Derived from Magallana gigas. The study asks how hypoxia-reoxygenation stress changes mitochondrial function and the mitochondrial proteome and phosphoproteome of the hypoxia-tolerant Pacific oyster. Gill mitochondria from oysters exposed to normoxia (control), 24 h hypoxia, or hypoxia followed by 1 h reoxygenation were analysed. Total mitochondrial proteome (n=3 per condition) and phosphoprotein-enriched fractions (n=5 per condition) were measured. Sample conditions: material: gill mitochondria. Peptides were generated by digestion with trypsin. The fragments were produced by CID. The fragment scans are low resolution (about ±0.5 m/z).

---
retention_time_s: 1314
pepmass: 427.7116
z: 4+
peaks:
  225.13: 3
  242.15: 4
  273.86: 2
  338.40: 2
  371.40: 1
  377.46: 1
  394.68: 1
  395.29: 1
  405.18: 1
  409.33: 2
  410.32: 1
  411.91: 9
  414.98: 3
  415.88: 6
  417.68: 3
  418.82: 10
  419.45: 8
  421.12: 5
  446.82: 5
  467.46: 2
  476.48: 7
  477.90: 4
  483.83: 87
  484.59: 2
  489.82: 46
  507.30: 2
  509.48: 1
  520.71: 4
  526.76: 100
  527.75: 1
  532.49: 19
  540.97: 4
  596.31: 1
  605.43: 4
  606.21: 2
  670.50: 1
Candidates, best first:
  LQEKEEEFENTRR [0.99]
Explained intensity: 52% | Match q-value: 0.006 | Organism: Magallana gigas | Measured neutral mass: 1706.817 Da | Order not fixed by the main ion series: L1-Q2, E3-K4, F8-E9, N10-R13
Fragment assignments:
273.86 y4^2+
411.91 y6^2+ +FE
476.48 y7^2+ +E
540.97 y8^2+ +E
605.43 y9^2+ +E
489.82 y11^3+ +EK
242.15 b2 +LQ
483.83 y11-18^3+
225.13 b2-17
532.49 y12^3+ or y8-17^2+